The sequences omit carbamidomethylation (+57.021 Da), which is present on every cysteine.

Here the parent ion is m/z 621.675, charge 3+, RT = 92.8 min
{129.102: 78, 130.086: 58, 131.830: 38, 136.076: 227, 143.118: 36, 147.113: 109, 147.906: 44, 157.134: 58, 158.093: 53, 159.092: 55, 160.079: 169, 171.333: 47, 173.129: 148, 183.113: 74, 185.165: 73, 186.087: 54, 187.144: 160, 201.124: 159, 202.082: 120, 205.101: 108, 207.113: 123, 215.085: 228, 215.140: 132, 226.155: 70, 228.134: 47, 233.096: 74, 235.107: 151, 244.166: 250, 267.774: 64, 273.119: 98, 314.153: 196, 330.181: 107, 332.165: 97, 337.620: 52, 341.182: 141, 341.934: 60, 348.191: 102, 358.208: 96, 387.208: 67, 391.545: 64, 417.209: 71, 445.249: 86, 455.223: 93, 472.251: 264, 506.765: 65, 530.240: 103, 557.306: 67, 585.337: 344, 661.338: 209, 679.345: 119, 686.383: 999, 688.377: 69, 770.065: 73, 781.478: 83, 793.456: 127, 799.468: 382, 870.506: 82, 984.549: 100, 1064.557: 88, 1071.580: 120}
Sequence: MTVLSFISNALTLNNPK
Posterior probability: 99%
Chemical formula: C83H139N21O25S
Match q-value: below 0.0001
Peak identities:
686.383,y6
799.468,y7
585.337,y5
472.251,y4
244.166,y2
215.085,b2-H2O
661.338,b6-H2O
314.153,b3-H2O
187.144,internal LT-CO
201.124,internal TV
235.107,internal SF
173.129,internal TV-CO
341.182,y3-NH3
215.140,internal LT
207.113,internal SF-CO
202.082,internal SN
1071.580,y10
679.345,b6
147.113,y1
205.101,a2
330.181,internal LSF-H2O
348.191,internal LSF
984.549,y9
273.119,internal SNA
332.165,b3
358.208,y3
455.223,y4-NH3
445.249,b4
870.506,y8
129.102,y1-H2O
183.113,internal TV-H2O
233.096,b2
226.155,y2-H2O
130.086,y1-NH3
186.087,internal NA
158.093,internal NA-CO
228.134,internal LN

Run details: Digest: trypsin. Spectra were acquired by HCD fragmentation.